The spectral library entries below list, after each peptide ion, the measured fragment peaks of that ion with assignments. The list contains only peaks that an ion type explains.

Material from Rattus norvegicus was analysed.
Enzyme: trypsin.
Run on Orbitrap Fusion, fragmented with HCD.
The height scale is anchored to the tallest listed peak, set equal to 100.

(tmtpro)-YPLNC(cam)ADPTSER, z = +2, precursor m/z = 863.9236
[136.076, 1] (imm Y)
[158.092, 2] (y1-NH3)
[171.113, 1] (internal PT-CO)
[175.119, 17] (y1)
[181.097, 1] (internal PT-H2O)
[183.149, 2] (internal PL-CO)
[189.087, 1] (internal TS)
[199.108, 1] (internal PT)
[211.144, 1] (internal PL)
[217.082, 3] (internal SE)
[275.081, 2] (internal NC(cam))
[304.161, 1] (y2)
[305.214, 13] (intact tag)
[325.187, 3] (internal PLN)
[374.167, 2] (y3-NH3)
[391.193, 1] (y3)
[415.183, 2] (internal PTSE)
[440.283, 23] (a1)
[461.145, 2] (internal NC(cam)AD)
[468.278, 30] (b1)
[492.241, 1] (y4)
[571.283, 9] (y5-H2O)
[572.267, 6] (y5-NH3)
[589.294, 100] (y5)
[671.281, 7] (internal PLNC(cam)AD)
[678.415, 2] (b3)
[687.294, 1] (y6-NH3)
[775.359, 1] (y7)
[792.457, 1] (b4)
[1049.431, 2] (y9)
[1138.551, 2] (b7)
[1259.566, 7] (y11)
How sure: confident, 99%

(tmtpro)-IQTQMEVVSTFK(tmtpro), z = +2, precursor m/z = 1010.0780
[229.119, 6] (internal EV)
[230.114, 6] (internal QT)
[305.214, 54] (intact tag)
[390.304, 67] (a1)
[418.298, 100] (b1)
[451.320, 56] (y1)
[518.363, 8] (a2)
[546.358, 53] (b2)
[598.389, 28] (y2)
[629.393, 12] (b3-H2O)
[647.404, 24] (b3)
[699.438, 25] (y3)
[757.453, 8] (b4-H2O)
[775.464, 44] (b4)
[786.469, 37] (y4)
[885.535, 15] (y5)
[906.506, 27] (b5)
[984.605, 11] (y6)
[1007.551, 12] (a6)
[1035.547, 56] (b6)
[1134.613, 30] (b7)
[1233.680, 15] (b8)
How sure: confident, 99%

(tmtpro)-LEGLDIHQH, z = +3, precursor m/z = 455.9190
[143.118, 21] (internal GL-CO)
[156.077, 98] (y1)
[171.113, 7] (internal GL)
[211.101, 9] (y3++)
[223.155, 12] (internal IH-CO)
[251.150, 28] (internal IH)
[266.125, 79] (y2-H2O)
[267.109, 36] (y2-NH3)
[284.135, 15] (y2)
[286.140, 5] (internal GLD)
[305.214, 48] (intact tag)
[366.177, 29] (internal DIH)
[379.209, 14] (internal IHQ)
[390.303, 44] (a1)
[418.298, 100] (b1)
[421.194, 25] (y3)
[494.236, 15] (internal DIHQ)
[519.346, 7] (a2)
[534.278, 7] (y4)
[547.341, 50] (b2)
[586.352, 7] (b3-H2O)
[604.362, 85] (b3)
[649.305, 12] (y5)
[689.452, 4] (a4)
[717.446, 6] (b4)
[832.473, 25] (b5)
How sure: confident, 99%

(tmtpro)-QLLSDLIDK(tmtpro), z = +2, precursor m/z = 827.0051
[305.214, 37] (intact tag)
[405.277, 14] (a1)
[433.272, 71] (b1)
[451.319, 100] (y1)
[518.362, 9] (a2)
[546.357, 52] (b2)
[566.346, 37] (y2)
[631.445, 5] (a3)
[659.441, 22] (b3)
[679.433, 9] (y3)
[746.471, 5] (b4)
[792.514, 17] (y4)
[861.499, 49] (b5)
[974.584, 16] (b6)
[994.572, 9] (y6)
[1087.666, 9] (b7)
[1202.694, 11] (b8)
How sure: confident, 99%